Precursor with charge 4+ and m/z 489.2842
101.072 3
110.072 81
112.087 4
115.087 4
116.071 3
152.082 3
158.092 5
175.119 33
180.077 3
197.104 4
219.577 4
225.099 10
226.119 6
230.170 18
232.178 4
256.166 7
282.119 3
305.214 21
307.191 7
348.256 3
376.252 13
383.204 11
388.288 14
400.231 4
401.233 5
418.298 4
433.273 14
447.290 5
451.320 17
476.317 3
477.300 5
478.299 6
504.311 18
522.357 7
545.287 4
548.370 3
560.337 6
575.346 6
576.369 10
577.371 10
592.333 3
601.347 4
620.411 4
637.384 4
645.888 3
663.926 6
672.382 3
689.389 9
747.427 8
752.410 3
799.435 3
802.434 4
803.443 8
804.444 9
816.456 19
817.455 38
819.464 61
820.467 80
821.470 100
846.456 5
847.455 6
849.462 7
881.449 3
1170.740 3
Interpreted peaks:
- 451.320: y1
- 522.357: y2
- 637.384: y3
- 752.410: y4
- 881.449: y5
- 433.273: b1
- 504.311: b2
- 476.317: a2
- 101.072: Imm-Q
- 110.072: Imm-H
- 305.214: intact tag
Sequences that fit: {"[TMTpro]-QAHK[TMTpro]EDDAK[TMTpro]": "99%"}
Modified residues: a TMTpro tag on the N-terminus, a TMTpro tag on K4 and a TMTpro tag on K9; Molecular formula: C66[13C]21H143N17[15N]6O26; Monoisotopic mass: 1953.1101 Da; Error: -1.2 ppm; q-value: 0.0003; Order taken from the database: H3-K4

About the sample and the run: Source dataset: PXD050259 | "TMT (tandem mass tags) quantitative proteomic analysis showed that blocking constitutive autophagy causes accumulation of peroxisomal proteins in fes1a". Organism: Arabidopsis thaliana. Sample details: material: seedlings; medium: MS solid medium. Cleavage enzyme: trypsin. Acquisition details: instrument Q Exactive HF, fragmentation HCD.